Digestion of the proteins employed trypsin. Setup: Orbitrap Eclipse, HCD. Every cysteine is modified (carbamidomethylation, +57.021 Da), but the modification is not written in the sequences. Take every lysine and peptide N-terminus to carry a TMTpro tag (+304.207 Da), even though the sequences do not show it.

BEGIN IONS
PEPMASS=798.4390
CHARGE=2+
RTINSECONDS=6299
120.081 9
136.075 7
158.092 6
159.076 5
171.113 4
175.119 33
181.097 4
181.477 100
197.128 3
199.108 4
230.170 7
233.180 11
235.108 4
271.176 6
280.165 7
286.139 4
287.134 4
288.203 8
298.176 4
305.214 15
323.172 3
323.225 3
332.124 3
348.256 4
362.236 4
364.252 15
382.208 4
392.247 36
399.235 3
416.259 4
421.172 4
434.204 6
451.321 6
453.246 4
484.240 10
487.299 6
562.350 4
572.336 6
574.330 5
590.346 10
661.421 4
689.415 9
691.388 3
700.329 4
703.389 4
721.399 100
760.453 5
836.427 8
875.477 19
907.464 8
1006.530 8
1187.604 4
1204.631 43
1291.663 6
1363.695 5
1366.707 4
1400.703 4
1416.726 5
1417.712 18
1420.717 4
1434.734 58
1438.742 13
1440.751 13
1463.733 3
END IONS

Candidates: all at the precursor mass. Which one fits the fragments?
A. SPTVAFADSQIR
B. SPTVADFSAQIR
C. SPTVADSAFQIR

Result: B, SPTVADFSAQIR. Match counts for b and y ions: 11 for A, 15 for B and 13 for C.

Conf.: secure, 99%
Fragment annotation:
* 175.12 = y1
* 288.20 = y2
* 416.26 = y3
* 487.30 = y4
* 574.33 = y5
* 721.40 = y6
* 836.43 = y7
* 907.46 = y8
* 1006.53 = y9
* 1204.63 = y11
* 392.25 = b1
* 590.35 = b3
* 689.42 = b4
* 760.45 = b5
* 875.48 = b6
* 158.09 = y1-NH3
* 271.18 = y2-NH3
* 399.24 = y3-NH3
* 703.39 = y6-H2O
* 1187.60 = y11-NH3
* 572.34 = b3-H2O
* 364.25 = a1
* 562.35 = a3
* 661.42 = a4
* 159.08 = int SA
* 171.11 = int VA
* 181.10 = int PT-H2O
* 199.11 = int PT
* 235.11 = int FS
* 280.17 = int PTV-H2O
* 286.14 = int VAD
* 287.13 = int SAQ
* 298.18 = int PTV
* 421.17 = int ADFS
* 434.20 = int FSAQ
* 484.24 = int PTVAD
* 120.08 = immonium F
* 305.21 = intact tag